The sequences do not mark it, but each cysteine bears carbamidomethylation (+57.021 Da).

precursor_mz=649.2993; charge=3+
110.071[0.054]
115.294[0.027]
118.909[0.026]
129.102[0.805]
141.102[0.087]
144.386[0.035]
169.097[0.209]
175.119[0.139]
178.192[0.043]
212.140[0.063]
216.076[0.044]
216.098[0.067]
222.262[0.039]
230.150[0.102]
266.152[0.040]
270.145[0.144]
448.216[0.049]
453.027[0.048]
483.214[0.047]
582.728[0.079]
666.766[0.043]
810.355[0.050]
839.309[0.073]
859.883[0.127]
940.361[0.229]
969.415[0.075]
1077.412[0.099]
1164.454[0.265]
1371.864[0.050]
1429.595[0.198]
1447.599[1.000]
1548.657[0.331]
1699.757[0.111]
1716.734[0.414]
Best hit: TKPATPSVSHTCACASDR
Match confidence: very high, 98%
Molecular formula: C77H128N26O29S2
Calculated monoisotopic mass: 1944.8782 Da
Matched intensity: 71%
Backbone bonds with an ion: 10 of 17
Precursor neutral mass: 1944.876 Da
Order not fixed by the main ion series: T1-K2, P6-V8, C12-C14, A15-D17
Ions assigned: 1447.60 y(13), 1716.73 y(16), 1548.66 y(14), 1164.45 y(10), 940.36 y(8), 169.10 int. PA, 1429.60 y(13)-H2O, 270.15 int. PAT, 175.12 y(1), 230.15 b(2), 1077.41 y(9), 141.10 int. PA-CO, 582.73 y(10) 2+, 839.31 y(7), 216.10 y(4)-NH3 2+, 212.14 b(2)-H2O, 110.07 immonium H, 810.36 y(15) 2+, 448.22 y(4), 666.77 y(12)-H2O 2+

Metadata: Proteins were cut into peptides with trypsin. Data were collected on Orbitrap Fusion Lumos.